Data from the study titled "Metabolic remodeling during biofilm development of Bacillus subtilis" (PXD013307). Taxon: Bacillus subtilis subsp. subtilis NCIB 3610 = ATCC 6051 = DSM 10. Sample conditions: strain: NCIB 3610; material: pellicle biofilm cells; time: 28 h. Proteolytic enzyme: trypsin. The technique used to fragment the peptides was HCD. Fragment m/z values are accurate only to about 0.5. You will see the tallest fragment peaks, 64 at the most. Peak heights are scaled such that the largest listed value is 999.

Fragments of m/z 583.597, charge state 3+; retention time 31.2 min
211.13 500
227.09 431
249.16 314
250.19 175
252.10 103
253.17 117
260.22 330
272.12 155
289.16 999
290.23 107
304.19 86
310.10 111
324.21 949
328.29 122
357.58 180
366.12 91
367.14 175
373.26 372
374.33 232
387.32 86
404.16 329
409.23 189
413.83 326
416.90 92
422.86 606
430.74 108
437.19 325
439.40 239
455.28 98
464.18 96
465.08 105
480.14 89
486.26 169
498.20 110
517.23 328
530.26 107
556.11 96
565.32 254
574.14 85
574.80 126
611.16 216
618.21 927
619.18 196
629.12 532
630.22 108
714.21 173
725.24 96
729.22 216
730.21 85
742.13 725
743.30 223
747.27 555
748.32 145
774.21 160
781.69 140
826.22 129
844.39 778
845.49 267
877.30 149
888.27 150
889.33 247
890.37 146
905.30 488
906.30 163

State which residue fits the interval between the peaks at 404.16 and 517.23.
Here the gap is 113.07, a match for leucine or isoleucine (L/I) with its residue mass of 113.08.

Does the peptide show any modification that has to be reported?
Nope.

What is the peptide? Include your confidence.
MMNHDLYPETIDNR - 99%

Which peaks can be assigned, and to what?
272.12 = y2-NH3; 289.16 = y2; 404.16 = y3; 422.86 = y7^2+; 517.23 = y4; 611.16 = b5-H2O; 618.21 = y5 or y10^2+; 629.12 = b5; 630.22 = b5 M+1; 714.21 = a6; 725.24 = b6-NH3; 742.13 = b6; 743.30 = b6 M+1; 747.27 = y6; 748.32 = y6 M+1; 844.39 = y7; 845.49 = y7 M+1; 905.30 = b7; 906.30 = b7 M+1

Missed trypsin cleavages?
No missed sites.

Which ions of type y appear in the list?
y2, y3, y4, y6 and y7.